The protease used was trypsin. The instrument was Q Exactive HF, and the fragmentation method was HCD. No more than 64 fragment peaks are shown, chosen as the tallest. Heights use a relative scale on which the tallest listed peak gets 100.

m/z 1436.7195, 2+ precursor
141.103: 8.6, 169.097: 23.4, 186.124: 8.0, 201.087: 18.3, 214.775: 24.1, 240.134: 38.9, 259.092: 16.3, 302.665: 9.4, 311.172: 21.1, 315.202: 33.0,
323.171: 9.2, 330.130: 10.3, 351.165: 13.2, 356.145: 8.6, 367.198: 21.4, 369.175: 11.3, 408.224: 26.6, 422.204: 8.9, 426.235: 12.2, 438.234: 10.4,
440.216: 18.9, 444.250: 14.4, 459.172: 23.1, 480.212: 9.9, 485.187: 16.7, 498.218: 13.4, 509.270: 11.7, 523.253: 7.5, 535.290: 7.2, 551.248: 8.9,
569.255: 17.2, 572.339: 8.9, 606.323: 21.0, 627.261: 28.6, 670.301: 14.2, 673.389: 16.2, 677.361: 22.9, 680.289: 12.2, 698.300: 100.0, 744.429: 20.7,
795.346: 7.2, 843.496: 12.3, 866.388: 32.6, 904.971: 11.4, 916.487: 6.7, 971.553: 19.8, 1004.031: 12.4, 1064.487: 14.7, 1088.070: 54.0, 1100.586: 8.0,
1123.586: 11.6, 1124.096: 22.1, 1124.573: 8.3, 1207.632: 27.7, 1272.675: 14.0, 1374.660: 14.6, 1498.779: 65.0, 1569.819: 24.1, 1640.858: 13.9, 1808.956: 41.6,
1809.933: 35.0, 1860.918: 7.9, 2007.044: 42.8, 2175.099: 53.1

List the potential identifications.
AEEEPAAPAPTPAAAPETAEGAVATKEPAK [99%]

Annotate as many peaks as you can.
141.10: internal PA-CO; 169.10: internal PA; 201.09: b2; 240.13: internal PAA; 259.09: internal EE; 311.17: internal AAPA; 315.20: y3; 330.13: b3; 356.15: internal EEP; 367.20: internal PAPT; 369.18: internal EPAA; 408.22: internal PAAPA; 426.24: y4-H2O; 438.23: internal PTPAA; 444.25: y4; 459.17: b4; 485.19: internal EEEP; 509.27: internal PTPAAA; 535.29: internal PAPTPA; 572.34: y5; 627.26: b6; 670.30: a7; 673.39: y6; 680.29: b7-H2O; 698.30: b7; 744.43: y7; 795.35: b8; 843.50: y8; 866.39: b9; 904.97: y19++; 971.55: y10; 1004.03: y21++; 1064.49: b11; 1088.07: y23++; 1100.59: y11; 1123.59: y24++; 1124.10: y24++ M+1; 1207.63: y26++; 1272.68: y13; 1374.66: b15; 1498.78: y15; 1569.82: y16; 1640.86: y17; 1808.96: y19; 2007.04: y21; 2175.10: y23

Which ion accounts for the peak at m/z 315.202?
Identity of m/z 315.202: y3 - the last 3 residues (PAK), charge 1+.